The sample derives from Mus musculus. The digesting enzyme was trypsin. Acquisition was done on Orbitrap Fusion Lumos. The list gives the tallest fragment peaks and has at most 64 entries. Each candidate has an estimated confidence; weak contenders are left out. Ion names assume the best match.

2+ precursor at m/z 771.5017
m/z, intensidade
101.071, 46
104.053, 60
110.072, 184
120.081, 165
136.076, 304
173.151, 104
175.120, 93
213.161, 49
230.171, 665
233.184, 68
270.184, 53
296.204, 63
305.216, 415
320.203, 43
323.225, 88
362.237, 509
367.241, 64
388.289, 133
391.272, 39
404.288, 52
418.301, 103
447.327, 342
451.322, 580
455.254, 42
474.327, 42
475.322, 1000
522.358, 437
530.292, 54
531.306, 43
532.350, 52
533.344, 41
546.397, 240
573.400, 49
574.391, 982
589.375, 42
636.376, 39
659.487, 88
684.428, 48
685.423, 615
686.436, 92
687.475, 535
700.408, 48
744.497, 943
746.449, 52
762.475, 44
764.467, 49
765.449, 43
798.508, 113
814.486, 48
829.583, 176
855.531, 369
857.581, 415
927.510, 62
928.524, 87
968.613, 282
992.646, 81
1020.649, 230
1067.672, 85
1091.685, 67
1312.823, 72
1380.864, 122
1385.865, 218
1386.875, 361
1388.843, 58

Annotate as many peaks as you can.
ion	m/z
y1 +K[TMTpro]	451.322
y2 +A	522.358
y3 +Y	685.423
y4 +I	798.508
y5 +G	855.531
y6 +L	968.613
b1 +[TMTpro]-G	362.237
b2 +L	475.322
b3 +V	574.391
b4 +L	687.475
b5 +G	744.497
b6 +I	857.581
b7 +Y	1020.649
b8 +A	1091.685
a2	447.327
a3	546.397
a6	829.583
a7	992.646
internal LV	213.161
internal VLG	270.184
Imm-Y	136.076
cleaved tag	305.216

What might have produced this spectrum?
[TMTpro]-GLVLGIYAK[TMTpro]
Certainty: 0.99